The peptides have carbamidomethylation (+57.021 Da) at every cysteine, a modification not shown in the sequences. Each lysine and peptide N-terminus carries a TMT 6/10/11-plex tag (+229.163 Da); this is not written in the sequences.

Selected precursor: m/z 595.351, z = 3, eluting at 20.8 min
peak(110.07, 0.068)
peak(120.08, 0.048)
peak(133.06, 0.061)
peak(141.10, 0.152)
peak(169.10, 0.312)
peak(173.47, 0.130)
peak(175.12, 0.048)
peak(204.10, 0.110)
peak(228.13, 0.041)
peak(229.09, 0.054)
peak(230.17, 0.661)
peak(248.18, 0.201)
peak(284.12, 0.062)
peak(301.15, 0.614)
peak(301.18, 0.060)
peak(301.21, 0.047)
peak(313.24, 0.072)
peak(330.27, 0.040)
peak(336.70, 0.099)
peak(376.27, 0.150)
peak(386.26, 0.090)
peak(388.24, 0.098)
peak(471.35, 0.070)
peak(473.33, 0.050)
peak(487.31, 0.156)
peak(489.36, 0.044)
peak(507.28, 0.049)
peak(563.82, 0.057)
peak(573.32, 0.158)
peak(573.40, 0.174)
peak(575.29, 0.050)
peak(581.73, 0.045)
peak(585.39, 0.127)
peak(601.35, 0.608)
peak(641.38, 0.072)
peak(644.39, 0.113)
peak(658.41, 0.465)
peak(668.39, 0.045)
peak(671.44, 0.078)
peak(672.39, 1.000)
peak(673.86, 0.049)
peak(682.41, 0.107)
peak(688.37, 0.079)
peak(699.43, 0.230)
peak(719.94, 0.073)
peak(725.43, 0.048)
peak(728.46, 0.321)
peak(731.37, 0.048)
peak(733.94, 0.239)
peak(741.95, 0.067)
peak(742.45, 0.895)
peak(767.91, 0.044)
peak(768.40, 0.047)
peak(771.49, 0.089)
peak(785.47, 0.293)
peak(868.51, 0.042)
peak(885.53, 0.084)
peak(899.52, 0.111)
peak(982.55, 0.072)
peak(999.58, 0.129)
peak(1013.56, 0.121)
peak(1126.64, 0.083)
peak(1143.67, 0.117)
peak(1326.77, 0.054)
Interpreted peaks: 133.06 is y1, 204.10 is y2, 301.15 is y3, 658.41 is y4, 771.49 is y5, 885.53 is y6, 999.58 is y7, 301.21 is b1, 388.24 is b2, 487.31 is b3, 601.35 is b4, 672.39 is b5, 785.47 is b6, 899.52 is b7, 1013.56 is b8, 1126.64 is b9, 742.45 is b10²⁺, 284.12 is y3-NH3, 641.38 is y4-NH3, 868.51 is y6-NH3, 982.55 is y7-NH3, 733.94 is b10-NH3²⁺, 644.39 is a5, 141.10 is int. PA-CO, 169.10 is int. PA, 228.13 is int. LN, 229.09 is int. NN, 471.35 is int. LK, 585.39 is int. NLK, 699.43 is int. NNLK, 230.17 is whole tag
Putative peptide: ASVNALNNLKPAN, secure
PTMs: only the fixed ones | Share of listed intensity explained: 72% | Bonds covered: 12 of 12 | Taxon: Chaetomium thermophilum | Specificity: one end was not made by the enzyme | Order not fixed by the main ion series: none

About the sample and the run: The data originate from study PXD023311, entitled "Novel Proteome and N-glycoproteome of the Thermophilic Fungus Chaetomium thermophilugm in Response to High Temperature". The sample analysed here came from Thermochaetoides thermophila. Sample details: strain: CGMCC 3.17990; material: mycelium; medium: CCM medium; time: 3 days growth; temperature: 30, 50 and 55 °C mixed in one TMT set; fraction: 5. Enzymatic digestion was performed using trypsin. Which instrument and fragmentation? Q Exactive Plus and HCD.